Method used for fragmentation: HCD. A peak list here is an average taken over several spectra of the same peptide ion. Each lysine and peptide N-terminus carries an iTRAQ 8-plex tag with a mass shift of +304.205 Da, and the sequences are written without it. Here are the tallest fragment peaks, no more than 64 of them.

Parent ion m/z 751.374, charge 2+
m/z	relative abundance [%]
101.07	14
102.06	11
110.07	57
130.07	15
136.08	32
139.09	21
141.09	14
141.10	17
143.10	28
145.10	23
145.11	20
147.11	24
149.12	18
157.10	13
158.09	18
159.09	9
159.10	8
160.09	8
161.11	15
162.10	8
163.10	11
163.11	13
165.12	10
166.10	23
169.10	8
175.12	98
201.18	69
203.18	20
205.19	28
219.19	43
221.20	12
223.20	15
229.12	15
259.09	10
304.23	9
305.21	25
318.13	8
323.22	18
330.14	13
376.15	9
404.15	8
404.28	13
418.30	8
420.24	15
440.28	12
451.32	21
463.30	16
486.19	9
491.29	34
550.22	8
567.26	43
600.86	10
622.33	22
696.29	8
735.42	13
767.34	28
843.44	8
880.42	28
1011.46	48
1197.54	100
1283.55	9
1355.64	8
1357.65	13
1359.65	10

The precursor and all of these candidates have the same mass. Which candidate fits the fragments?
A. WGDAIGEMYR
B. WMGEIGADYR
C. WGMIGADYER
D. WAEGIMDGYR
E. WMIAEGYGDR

E
Matched ions (b and y): 3 for A, 5 for B, 3 for C, 3 for D and 9 for E.

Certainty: firm, 99%
Fragment matches:
- 102.06: E immonium
- 136.08: Y immonium
- 158.09: y1-17
- 159.09: W immonium
- 175.12: y1
- 305.21: whole tag
- 330.14: y3-17
- 463.30: a1
- 491.29: b1
- 550.22: y5-17
- 567.26: y5
- 622.33: b2
- 696.29: y6
- 735.42: b3
- 767.34: y7
- 880.42: y8
- 1011.46: y9